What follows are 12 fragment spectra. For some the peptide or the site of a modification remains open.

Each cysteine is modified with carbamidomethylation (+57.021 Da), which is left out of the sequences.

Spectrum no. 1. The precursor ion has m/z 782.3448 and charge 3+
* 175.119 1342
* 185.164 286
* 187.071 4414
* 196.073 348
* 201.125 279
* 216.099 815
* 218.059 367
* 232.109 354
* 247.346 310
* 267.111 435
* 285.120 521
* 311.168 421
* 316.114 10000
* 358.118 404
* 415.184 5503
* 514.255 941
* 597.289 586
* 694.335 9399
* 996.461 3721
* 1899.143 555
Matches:
- DAEVVLCGGTESMSQSPYCVR | 0.90
Elemental formula: C95H153N27O36S3 | Calculated monoisotopic mass: 2344.0134 Da | Share of listed intensity explained: 90% | From protein: 3-ketoacyl-CoA thiolase, mitochondrial (Acaa2, Q8BWT1)
Peak labels: y1+ 175.12, y4+ 597.29, y5+ 694.34, y8+ 996.46, b2+ 187.07, b3+ 316.11, b4+ 415.18, b5+ 514.26, internal-SQ 216.10, internal-CG 218.06

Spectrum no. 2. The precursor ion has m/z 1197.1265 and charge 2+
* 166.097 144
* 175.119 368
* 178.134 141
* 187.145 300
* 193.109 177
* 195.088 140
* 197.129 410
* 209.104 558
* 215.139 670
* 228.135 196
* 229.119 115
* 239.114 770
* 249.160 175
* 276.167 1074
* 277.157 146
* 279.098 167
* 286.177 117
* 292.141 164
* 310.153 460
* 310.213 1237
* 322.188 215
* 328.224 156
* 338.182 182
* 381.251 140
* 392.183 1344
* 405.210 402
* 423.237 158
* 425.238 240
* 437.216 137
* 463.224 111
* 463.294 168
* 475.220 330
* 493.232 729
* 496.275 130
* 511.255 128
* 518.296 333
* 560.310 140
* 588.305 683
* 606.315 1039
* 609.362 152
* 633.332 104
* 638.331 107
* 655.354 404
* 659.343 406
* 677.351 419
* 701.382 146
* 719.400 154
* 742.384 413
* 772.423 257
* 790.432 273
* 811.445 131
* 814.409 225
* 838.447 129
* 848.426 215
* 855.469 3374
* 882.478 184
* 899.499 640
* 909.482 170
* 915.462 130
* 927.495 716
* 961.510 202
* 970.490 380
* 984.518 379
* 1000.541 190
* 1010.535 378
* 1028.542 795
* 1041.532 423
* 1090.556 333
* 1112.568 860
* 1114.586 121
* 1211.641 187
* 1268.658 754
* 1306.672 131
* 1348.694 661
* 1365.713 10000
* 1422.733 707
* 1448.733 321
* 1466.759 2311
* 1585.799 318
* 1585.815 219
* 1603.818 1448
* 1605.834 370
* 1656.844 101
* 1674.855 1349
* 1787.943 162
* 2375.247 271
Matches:
- LTLYDIAHTPGVAADLSHIETR | 0.99
Elemental formula: C106H169N29O34 | Calculated monoisotopic mass: 2392.2387 Da | Share of listed intensity explained: 85% | From protein: Malate dehydrogenase, mitochondrial (Mdh2, P08249)
Peak labels: y1+ 175.12, y2+ 276.17, y3+ 405.21, y4+ 518.30, y5+ 655.35, y6+ 742.38, y7+ 855.47, y8+ 970.49, y9+ 1041.53, y10+ 1112.57, y11+ 1211.64, y12+ 1268.66, y13+ 1365.71, y14+ 1466.76, y15+ 1603.82, y16+ 1674.86, y17+ 1787.94, b2+ 215.14, b3+ 328.22, b5+ 606.32, b6+ 719.40, b7+ 790.43, b8+ 927.50, b9+ 1028.54, y5-NH3+ 638.33, y7-NH3+ 838.45, y13-NH3+ 1348.69, y15-H2O+ 1585.82, y16-H2O+ 1656.84, b2-H2O+ 197.13, b3-H2O+ 310.21, b5-H2O+ 588.31, b6-H2O+ 701.38, b7-H2O+ 772.42, b8-H2O+ 909.48, b9-H2O+ 1010.54, a2+ 187.15, a8+ 899.50, a9+ 1000.54, internal-AH 209.10, internal-GVA 228.14, internal-DI 229.12, internal-HT 239.11, internal-LY-CO 249.16, internal-LY 277.16, internal-YD 279.10, internal-AHT-H2O 292.14, internal-AHT 310.15, internal-IAH 322.19, internal-LSH 338.18, internal-LYD 392.18, internal-IAHT 423.24, internal-DIAH 437.22, internal-TLYD 493.23, internal-PGVAAD 511.26

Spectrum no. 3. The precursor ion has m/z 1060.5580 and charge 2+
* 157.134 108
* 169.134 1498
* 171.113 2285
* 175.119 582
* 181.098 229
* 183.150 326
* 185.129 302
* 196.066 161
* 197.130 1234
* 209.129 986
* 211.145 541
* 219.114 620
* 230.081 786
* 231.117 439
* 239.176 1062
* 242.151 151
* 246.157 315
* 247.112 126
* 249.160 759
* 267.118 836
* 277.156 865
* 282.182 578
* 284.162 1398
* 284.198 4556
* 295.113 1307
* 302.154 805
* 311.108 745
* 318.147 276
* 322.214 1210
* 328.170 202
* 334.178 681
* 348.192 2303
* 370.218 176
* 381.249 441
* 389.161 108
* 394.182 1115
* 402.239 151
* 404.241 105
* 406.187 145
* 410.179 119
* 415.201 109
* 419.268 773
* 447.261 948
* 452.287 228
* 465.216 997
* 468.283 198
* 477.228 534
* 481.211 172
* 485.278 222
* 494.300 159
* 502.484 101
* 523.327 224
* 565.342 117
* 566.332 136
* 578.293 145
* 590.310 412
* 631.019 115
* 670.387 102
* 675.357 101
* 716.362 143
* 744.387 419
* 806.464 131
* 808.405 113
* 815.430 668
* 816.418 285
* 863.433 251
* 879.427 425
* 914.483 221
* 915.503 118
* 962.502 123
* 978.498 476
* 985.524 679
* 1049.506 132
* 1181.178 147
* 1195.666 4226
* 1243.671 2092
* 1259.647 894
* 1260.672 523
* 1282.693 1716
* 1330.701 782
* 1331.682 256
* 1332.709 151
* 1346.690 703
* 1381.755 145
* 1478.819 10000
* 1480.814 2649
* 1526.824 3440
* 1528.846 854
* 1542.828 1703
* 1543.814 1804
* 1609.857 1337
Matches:
- VAIYMPVSPLAVAAM[Oxidation]LACAR | 0.90
- VAIYM[Oxidation]PVSPLAVAAMLACAR | 0.10
Positional isomers that this scan does not fully resolve.
Elemental formula: C94H158N24O25S3 | Calculated monoisotopic mass: 2119.0992 Da | Share of listed intensity explained: 45% | From protein: Acetyl-coenzyme A synthetase 2-like, mitochondrial (Acss1, Q99NB1)
Peak labels under the best match: y1+ 175.12, y2+ 246.16, y3+ 406.19, y4+ 477.23, y5+ 590.31, y8+ 879.43, y9+ 978.50, y10+ 1049.51, y12+ 1259.65, y13+ 1346.69, y15+ 1542.83, b2+ 171.11, b3+ 284.20, b4+ 447.26, b5+ 578.29, b6+ 675.36, y3-NH3+ 389.16, y7-CH4SO+ 744.39, y10-CH4SO+ 985.52, y12-CH4SO+ 1195.67, y13-CH4SO+ 1282.69, y15-CH4SO+ 1478.82, y16-CH4SO+ 1609.86, a4+ 419.27

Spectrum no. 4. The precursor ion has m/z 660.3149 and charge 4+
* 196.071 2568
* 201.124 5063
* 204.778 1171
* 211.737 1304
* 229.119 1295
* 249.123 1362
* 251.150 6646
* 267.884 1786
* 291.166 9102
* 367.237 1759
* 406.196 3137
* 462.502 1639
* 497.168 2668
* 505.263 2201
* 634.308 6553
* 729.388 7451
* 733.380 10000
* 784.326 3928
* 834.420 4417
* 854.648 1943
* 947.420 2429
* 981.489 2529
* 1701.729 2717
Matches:
- LHDEDHTVVASNNGPAFTVEVDGSK | 0.90
Elemental formula: C112H172N32O42 | Calculated monoisotopic mass: 2637.2307 Da | Share of listed intensity explained: 65% | From protein: Propionyl-CoA carboxylase alpha chain, mitochondrial (Pcca, Q91ZA3)
Peak labels: y3+ 291.17, y4+ 406.20, y5+ 505.26, y6+ 634.31, y7+ 733.38, y8+ 834.42, y9+ 981.49, b2+ 251.15, b8+ 947.42, internal-TV 201.12, internal-VE 229.12, internal-FT 249.12

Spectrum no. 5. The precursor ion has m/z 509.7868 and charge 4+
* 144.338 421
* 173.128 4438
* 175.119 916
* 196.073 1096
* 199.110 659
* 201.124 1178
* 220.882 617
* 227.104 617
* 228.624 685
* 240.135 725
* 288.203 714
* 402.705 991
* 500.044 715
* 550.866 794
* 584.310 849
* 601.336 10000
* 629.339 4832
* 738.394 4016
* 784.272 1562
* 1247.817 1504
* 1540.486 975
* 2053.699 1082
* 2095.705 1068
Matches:
- RTGIGSGLSLSGIVHPELSR | 0.60
- something unlisted | 0.40
Peak labels: y1+ 175.12, y5+ 601.34, y6+ 738.39, b7+ 629.34, y5-NH3+ 584.31, internal-LS-CO 173.13, internal-LS 201.12, internal-PE 227.10

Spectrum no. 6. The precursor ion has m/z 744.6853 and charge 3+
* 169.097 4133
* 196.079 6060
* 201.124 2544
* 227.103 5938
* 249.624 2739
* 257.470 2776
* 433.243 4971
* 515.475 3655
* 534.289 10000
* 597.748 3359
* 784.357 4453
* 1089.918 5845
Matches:
- APEEVSDHNYESIQVTSAQK | 0.60
- something unlisted | 0.40
Peak labels: y4+ 433.24, y5+ 534.29, b2+ 169.10

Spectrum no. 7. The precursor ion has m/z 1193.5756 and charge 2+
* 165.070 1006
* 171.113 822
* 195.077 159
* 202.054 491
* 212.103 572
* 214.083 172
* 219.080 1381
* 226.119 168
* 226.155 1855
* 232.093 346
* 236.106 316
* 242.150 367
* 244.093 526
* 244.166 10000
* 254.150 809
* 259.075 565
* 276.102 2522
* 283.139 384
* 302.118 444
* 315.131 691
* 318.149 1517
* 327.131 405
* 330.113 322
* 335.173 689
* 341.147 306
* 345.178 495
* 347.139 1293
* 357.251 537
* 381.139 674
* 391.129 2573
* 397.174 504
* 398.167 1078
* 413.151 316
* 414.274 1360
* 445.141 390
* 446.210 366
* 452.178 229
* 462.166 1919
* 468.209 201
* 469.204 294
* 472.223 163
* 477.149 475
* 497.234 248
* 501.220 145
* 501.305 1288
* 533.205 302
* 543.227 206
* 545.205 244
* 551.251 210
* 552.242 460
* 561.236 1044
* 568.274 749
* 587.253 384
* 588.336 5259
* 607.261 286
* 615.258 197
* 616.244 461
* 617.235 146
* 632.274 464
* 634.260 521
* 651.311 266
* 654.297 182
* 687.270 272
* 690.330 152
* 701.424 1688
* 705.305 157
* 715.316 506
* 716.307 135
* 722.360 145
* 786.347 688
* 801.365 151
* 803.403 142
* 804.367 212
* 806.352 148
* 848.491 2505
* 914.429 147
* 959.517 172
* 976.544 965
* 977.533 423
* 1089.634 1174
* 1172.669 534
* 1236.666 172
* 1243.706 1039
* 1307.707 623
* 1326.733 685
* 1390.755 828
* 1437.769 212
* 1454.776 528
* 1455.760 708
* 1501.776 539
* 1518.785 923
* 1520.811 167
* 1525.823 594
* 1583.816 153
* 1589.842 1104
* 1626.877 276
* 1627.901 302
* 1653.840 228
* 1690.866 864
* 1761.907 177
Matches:
- M[Oxidation]PRCPAGAM[Oxidation]DEGPVDLRTRPK | 0.60
- something unlisted | 0.40
Peak labels: y2+ 244.17, y4+ 501.31, b4+ 561.24, b7+ 786.35, y2-H2O+ 226.16, b4-H2O+ 543.23

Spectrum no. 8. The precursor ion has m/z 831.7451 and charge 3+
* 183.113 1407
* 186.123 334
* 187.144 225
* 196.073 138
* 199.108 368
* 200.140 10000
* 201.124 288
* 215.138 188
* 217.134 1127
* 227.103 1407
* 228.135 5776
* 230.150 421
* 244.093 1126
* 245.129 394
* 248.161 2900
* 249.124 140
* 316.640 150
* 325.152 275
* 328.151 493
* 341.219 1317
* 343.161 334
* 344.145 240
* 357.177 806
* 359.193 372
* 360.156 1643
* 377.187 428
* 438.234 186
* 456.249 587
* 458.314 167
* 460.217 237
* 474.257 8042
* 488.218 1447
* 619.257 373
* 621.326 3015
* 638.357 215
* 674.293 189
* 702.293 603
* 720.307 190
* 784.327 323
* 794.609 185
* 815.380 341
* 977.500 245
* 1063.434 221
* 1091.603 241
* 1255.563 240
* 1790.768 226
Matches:
- NIIPFDQMTIDDLNEIFPETK | 0.90
Elemental formula: C112H173N25O37S | Calculated monoisotopic mass: 2492.2145 Da | Share of listed intensity explained: 87% | From protein: ATP synthase peripheral stalk subunit d, mitochondrial (Atp5pd, Q9DCX2)
Peak labels: y2+ 248.16, y4+ 474.26, y5+ 621.33, y8+ 977.50, b2+ 228.14, b3+ 341.22, y2-H2O+ 230.15, y3-H2O+ 359.19, y4-H2O+ 456.25, a2+ 200.14, internal-TI-CO 187.14, internal-PE-CO 199.11, internal-TI 215.14, internal-PF-CO 217.13, internal-PE 227.10, internal-DQ 244.09, internal-PF 245.13, internal-PET 328.15, internal-DLN 343.16, internal-IDD 344.15, internal-LNE 357.18, internal-PFD 360.16, internal-PFDQ 488.22, internal-PFDQM 619.26, internal-PFDQMT 720.31

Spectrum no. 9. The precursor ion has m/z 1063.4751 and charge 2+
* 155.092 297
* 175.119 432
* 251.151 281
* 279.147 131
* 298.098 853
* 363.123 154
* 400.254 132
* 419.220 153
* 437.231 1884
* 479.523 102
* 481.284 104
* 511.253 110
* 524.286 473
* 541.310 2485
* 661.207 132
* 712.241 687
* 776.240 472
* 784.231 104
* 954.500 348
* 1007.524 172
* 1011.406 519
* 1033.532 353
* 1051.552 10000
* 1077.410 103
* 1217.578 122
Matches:
- WLHCM[Oxidation]TDDPPTTNPPTAR | 0.90
Elemental formula: C90H136N26O30S2 | Calculated monoisotopic mass: 2124.9357 Da | Share of listed intensity explained: 84% | From protein: NADH dehydrogenase [ubiquinone] 1 alpha subcomplex subunit 12 (Ndufa12, Q7TMF3)
Peak labels: y1+ 175.12, y5+ 541.31, y9+ 954.50, y10+ 1051.55, b3+ 437.23, y5-NH3+ 524.29, y10-H2O+ 1033.53, b3-H2O+ 419.22, internal-LH 251.15, internal-HC 298.10, internal-PPTTN 511.25

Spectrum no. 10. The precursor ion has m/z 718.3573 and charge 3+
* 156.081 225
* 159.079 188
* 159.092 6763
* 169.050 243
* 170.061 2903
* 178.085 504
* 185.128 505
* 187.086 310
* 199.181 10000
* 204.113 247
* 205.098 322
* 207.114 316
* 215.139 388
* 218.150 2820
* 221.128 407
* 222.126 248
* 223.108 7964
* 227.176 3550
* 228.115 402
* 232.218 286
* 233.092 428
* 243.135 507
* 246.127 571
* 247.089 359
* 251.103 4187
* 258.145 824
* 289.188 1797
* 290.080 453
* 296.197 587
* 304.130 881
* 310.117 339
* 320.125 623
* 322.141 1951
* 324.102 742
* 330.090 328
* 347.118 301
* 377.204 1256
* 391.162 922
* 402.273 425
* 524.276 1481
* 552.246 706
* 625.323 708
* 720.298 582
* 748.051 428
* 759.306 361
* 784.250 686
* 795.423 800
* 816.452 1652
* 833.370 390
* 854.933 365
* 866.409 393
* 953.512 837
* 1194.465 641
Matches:
- LLSYASYCIEHGDLELAAK | 0.90
Elemental formula: C96H149N23O31S | Calculated monoisotopic mass: 2152.0511 Da | Share of listed intensity explained: 38% | From protein: MICOS complex subunit Mic60 (Immt, Q8CAQ8)
Peak labels: y2+ 218.15, y3+ 289.19, y4+ 402.27, y8+ 816.45, y9+ 953.51, b2+ 227.18, b3-H2O+ 296.20, a2+ 199.18, internal-SYA-H2O 304.13, internal-HGD 310.12, internal-SYA 322.14

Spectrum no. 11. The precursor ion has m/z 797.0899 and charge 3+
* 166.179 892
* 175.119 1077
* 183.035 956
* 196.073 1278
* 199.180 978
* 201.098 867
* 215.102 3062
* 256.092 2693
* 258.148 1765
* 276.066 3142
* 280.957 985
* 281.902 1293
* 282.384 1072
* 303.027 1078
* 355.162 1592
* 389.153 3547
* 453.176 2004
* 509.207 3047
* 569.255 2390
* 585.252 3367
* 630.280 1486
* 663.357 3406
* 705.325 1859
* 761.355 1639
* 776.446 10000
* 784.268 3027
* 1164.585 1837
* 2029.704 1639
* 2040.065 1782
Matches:
- VDASVALLCDIQNTIINNLFR | 0.60
- something unlisted | 0.40
Peak labels: y1+ 175.12, y5+ 663.36, y6+ 776.45, b2+ 215.10, b4-H2O+ 355.16, a3+ 258.15

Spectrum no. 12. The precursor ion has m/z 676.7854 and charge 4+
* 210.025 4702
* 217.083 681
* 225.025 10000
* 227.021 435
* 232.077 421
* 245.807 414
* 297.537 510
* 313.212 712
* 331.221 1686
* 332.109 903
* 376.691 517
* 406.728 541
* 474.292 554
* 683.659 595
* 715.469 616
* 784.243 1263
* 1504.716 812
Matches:
- SEDM[Oxidation]EFENWGSTQSSVEKFCYK | 0.60
- something unlisted | 0.40
Peak labels: b2+ 217.08, b3+ 332.11

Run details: The biological material was derived from Mus musculus. The protease here was trypsin. The data come from Q Exactive. Processing: isotope clusters collapsed and converted to charge 1; other peaks left as measured.